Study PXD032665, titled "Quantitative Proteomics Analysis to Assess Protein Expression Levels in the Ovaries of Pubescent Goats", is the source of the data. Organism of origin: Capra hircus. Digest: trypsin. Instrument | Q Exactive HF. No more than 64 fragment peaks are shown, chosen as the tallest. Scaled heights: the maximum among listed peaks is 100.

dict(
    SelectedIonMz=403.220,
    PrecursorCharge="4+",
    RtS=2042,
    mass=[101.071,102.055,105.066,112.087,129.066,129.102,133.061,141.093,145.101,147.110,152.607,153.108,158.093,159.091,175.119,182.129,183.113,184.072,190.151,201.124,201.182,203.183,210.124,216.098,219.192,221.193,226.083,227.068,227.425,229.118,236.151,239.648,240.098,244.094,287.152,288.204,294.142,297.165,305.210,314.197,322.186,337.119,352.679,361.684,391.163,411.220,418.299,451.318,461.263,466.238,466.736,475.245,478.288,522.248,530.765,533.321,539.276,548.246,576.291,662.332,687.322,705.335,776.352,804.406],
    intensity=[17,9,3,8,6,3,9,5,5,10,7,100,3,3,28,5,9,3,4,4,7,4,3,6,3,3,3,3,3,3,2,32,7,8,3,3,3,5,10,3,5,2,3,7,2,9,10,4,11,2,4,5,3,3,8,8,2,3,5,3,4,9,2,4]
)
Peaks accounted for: y1+ (175.12), y3+ (478.29), y3++ (239.65), y4++ (297.17), y5++ (361.68), y6++ (411.22), y7++ (475.25), y8++ (539.28), b1+ (418.30), b2+ (533.32), y1-NH3+ (158.09), y2-NH3+ (314.20), y3-NH3+ (461.26), y4-NH3+ (576.29), y5-NH3+ (705.34), y5-H2O++ (352.68), y6-NH3+ (804.41), y7-H2O++ (466.24), y7-NH3++ (466.74), y8-NH3++ (530.77), int EDFR (548.25), immonium Q (101.07), immonium E (102.06), immonium R-NH3 (112.09)
Suggested sequence: [+304.2054]-LDQQVEDFRR
Certainty: very high, 99%
Mods: an iTRAQ 8-plex tag on the N-terminus
Elemental formula: C62[13C]7H112N21[15N]O22
Explained intensity: 42%
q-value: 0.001
Precursor neutral mass: 1608.851 Da